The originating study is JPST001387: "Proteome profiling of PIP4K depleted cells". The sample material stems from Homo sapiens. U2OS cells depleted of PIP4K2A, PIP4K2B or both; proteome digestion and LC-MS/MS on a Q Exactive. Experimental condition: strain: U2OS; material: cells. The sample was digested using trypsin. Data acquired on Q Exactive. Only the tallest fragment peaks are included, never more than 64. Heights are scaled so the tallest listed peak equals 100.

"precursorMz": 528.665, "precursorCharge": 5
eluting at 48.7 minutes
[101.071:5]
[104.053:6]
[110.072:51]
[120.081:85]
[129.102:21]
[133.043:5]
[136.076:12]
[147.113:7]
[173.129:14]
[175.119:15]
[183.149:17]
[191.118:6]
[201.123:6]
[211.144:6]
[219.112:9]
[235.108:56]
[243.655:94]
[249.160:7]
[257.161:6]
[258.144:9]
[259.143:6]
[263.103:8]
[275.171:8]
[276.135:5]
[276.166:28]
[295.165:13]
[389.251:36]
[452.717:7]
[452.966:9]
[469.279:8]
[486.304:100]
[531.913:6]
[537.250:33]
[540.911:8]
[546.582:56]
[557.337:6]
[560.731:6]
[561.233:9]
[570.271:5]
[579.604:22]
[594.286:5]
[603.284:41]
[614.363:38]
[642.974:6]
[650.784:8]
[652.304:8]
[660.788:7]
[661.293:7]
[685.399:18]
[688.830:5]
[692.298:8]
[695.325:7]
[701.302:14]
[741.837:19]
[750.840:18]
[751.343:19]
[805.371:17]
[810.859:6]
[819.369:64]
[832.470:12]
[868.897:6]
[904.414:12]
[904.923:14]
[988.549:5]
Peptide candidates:
1. C[Carbamidomethyl]TYRPAMEGPHTVHVAFAGAPITR: very strong
Modified residues: carbamidomethylation on C1 | Calculated monoisotopic mass: 2638.2897 Da | Intensity explained: 76% | Bonds covered: 13 of 23 | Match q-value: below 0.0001 | Source protein: Filamin-C (FLNC, Q14315) | Taxon: Homo sapiens
Fragment annotation: 104.053 is imm M | 110.072 is imm H | 120.081 is imm F | 133.043 is a_1 | 136.076 is imm Y | 173.129 is internal TV-CO | 175.119 is y_1 | 183.149 is internal PI-CO | 191.118 is internal AF-CO | 201.123 is internal TV | 211.144 is internal PI | 219.112 is internal AF | 243.655 is y_4²⁺ | 259.143 is y_2-NH3 | 276.135 is internal FAG | 276.166 is y_2 | 389.251 is y_3 | 469.279 is y_4-NH3 | 486.304 is y_4 | 546.582 is b_14³⁺ | 557.337 is y_5 | 579.604 is b_15³⁺ | 603.284 is b_16³⁺ | 614.363 is y_6 | 650.784 is b_11²⁺ | 652.304 is b_17³⁺ | 685.399 is y_7 | 692.298 is b_12-H2O²⁺ | 701.302 is b_12²⁺ | 741.837 is b_13-H2O²⁺ | 750.840 is b_13²⁺ | 751.343 is b_13²⁺ 13C | 810.859 is b_14-NH3²⁺ | 819.369 is b_14²⁺ | 832.470 is y_8 | 868.897 is b_15²⁺ | 904.414 is b_16²⁺ | 904.923 is b_16²⁺ 13C